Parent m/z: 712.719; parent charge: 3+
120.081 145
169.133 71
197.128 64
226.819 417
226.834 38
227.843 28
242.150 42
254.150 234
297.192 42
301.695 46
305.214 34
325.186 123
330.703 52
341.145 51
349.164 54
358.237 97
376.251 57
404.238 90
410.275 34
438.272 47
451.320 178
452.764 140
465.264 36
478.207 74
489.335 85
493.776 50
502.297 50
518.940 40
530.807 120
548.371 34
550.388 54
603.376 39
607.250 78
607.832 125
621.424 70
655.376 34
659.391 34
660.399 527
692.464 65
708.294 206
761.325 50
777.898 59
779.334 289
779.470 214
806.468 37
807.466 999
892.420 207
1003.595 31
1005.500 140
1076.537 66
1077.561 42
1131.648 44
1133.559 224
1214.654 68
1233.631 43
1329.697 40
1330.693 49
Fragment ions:
* 349.164 = y3 +CAR
* 478.207 = y4 +E
* 607.250 = y5 +E
* 708.294 = y6 +T
* 779.334 = y7 +A
* 892.420 = y8 +L
* 1005.500 = y9 +L
* 1076.537 = y10 +A
* 1133.559 = y11 +G
* 376.251 = b1 +(+304.21)-A
* 489.335 = b2 +L
* 603.376 = b4 +GG
* 660.399 = b5 +G
* 807.466 = b6 +F
* 1003.595 = b8 +PV
* 1131.648 = b10 +GA
* 761.325 = y7-H2O
* 779.470 = a6
* 169.133 = int. PV-CO
* 197.128 = int. PV
* 242.150 = int. GAL
* 254.150 = int. PVG
* 325.186 = int. PVGA
* 438.272 = int. PVGAL
* 120.081 = imm(F)
* 305.214 = tag ion
Peptide matches:
1. (+304.21)-ALGGGFPVGALLATEECAR | confident
Formula: C88[13C]7H155N23[15N]2O28S | Calculated mass: 2135.1370 Da | Matched intensity: 65% | Bond coverage: 14 of 18 | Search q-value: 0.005 | Neutral mass: 2135.135 Da | Order not shown by the fragments: P7-V8, C17-R19

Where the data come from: Cleavage enzyme: trypsin. The experiment used Orbitrap Fusion Lumos as its mass spectrometer.